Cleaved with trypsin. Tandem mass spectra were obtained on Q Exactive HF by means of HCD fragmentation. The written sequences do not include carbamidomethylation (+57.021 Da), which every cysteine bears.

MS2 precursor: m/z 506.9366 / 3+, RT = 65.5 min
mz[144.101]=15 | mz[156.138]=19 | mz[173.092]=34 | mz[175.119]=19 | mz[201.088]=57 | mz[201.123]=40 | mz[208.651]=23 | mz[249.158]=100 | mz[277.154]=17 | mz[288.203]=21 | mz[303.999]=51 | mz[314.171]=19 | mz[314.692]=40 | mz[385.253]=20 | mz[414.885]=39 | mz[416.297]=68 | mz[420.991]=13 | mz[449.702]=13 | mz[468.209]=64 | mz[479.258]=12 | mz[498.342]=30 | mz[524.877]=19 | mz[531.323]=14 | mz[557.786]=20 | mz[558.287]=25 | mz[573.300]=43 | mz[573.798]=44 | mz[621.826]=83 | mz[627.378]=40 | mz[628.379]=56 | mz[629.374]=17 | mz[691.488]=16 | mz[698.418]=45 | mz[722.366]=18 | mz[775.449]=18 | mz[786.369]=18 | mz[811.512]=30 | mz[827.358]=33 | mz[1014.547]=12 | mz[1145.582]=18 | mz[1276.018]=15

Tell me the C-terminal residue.
K = lysine.

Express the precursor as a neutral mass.
Take the m/z, subtract 1.00728, multiply what remains by 3, and you get 1517.788 Da.

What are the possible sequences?
- LYPPSADFPDLRK	very high, 99%

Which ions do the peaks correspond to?
y3++ 208.65
a2 249.16
b2 277.15
y5++ 314.69
y11+++ 414.89
y3 416.30
int(PPSAD) 468.21
y4 531.32
b5 558.29
y10++ 573.30
y10++ isotope 573.80
y11++ 621.83
y5 628.38
y6 775.45
y10 1145.58
Probably co-isolated: AELAELPLR, 2+, precursor 506.30. Ions: y1 175.12, b2 201.09, y2 288.20, b3 314.17, y3 385.25, y4 498.34, y5 627.38, y6 698.42